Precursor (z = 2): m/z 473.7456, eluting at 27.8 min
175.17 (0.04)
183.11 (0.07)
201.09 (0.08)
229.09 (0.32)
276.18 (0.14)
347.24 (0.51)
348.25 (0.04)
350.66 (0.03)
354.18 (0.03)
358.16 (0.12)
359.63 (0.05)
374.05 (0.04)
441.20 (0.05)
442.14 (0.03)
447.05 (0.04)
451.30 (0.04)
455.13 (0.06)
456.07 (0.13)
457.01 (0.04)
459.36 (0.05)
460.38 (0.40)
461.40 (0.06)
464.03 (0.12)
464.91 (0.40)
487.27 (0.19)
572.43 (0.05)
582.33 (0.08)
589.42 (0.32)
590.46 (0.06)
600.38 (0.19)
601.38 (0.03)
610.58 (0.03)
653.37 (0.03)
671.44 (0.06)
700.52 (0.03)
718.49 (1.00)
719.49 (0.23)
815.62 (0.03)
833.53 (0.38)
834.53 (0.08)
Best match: IDEEIATR
Posterior probability: 99%
PTMs: none
Bond coverage: 7 of 7
Protein's organism: Butyrivibrio fibrisolvens
Precursor neutral mass: 945.477 Da
Residues whose order the peaks leave open: none
Fragment assignments: [(175.17, "y1"), (201.09, "a2"), (229.09, "b2"), (276.18, "y2"), (347.24, "y3"), (358.16, "b3"), (459.36, "a4"), (460.38, "y4"), (461.40, "y4 13C"), (464.91, "prec-H2O++"), (487.27, "b4"), (582.33, "b5-H2O"), (589.42, "y5"), (590.46, "y5 13C"), (600.38, "b5"), (601.38, "b5 13C"), (653.37, "b6-H2O"), (671.44, "b6"), (700.52, "y6-H2O"), (718.49, "y6"), (719.49, "y6 13C"), (833.53, "y7"), (834.53, "y7 13C")]

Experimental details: Digestion was done with trypsin. Precursor fragmentation: CID. MS2 resolution: low (0.5 m/z tolerance).